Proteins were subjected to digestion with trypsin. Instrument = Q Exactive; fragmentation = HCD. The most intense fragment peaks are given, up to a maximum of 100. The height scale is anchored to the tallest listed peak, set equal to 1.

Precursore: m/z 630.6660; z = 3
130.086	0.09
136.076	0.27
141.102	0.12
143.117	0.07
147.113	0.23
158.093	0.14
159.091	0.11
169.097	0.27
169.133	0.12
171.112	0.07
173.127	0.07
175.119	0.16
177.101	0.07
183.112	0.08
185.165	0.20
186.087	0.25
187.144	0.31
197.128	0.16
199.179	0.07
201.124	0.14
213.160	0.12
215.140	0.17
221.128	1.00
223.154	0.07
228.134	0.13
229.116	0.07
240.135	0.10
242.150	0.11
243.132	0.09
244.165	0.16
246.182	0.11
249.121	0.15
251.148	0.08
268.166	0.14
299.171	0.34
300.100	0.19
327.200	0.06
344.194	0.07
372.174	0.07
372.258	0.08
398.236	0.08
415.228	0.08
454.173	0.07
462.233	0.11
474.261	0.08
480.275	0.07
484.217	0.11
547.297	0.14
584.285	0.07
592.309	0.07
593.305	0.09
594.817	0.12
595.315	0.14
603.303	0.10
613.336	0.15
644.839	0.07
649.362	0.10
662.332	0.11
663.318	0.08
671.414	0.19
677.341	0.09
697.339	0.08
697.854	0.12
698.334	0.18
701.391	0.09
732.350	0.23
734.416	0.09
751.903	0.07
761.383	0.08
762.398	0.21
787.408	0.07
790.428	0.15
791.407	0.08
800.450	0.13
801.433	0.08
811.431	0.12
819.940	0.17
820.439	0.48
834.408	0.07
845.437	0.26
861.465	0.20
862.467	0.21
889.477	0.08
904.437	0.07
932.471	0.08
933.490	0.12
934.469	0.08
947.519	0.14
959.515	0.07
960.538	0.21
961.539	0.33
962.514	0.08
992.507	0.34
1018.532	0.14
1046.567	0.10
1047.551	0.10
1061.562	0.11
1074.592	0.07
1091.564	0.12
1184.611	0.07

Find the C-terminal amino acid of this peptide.
It is lysine (K).

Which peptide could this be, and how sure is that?
QGMATINLNFEGIEKPK
Probability: 0.99

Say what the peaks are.
130.086 y1-NH3, 147.113 y1, 158.093 a2, 186.087 b2, 242.150 y4-H2O²⁺, 244.165 y2, 300.100 b3-NH3, 327.200 y6-H2O²⁺, 372.258 y3, 474.261 y8²⁺, 584.285 b6-H2O, 671.414 y6, 698.334 b7-H2O, 701.391 y12²⁺, 800.450 y7, 947.519 y8, 1061.562 y9

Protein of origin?
non-specific serine/threonine protein kinase (PSYICH_LOCUS4557, A0A9P0CR31), residues 312 to 328.